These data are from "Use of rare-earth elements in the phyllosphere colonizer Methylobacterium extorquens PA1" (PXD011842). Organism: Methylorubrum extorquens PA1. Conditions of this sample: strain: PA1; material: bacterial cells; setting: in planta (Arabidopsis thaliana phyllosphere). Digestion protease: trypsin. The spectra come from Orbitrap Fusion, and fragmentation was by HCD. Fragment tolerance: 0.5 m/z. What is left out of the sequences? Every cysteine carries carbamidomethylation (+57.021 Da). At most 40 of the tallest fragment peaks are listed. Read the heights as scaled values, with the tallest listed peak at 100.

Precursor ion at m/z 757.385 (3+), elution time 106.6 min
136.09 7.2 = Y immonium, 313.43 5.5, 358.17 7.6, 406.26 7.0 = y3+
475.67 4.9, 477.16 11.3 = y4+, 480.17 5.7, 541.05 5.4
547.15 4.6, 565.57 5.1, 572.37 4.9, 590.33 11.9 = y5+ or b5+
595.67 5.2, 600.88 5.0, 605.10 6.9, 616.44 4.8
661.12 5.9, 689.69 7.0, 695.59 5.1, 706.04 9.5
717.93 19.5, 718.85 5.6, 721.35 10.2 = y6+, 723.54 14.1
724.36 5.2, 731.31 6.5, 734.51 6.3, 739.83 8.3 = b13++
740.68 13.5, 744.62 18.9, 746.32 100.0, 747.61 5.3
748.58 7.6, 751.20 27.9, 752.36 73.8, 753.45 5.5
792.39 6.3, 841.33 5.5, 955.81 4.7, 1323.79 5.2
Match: VTLYLPM[Oxidation]IPEAAYAMLACAR - very likely, 90%
Elemental formula: C102H164N24O28S3
Matched intensity: 12%
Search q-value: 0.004
Measured neutral mass: 2269.133 Da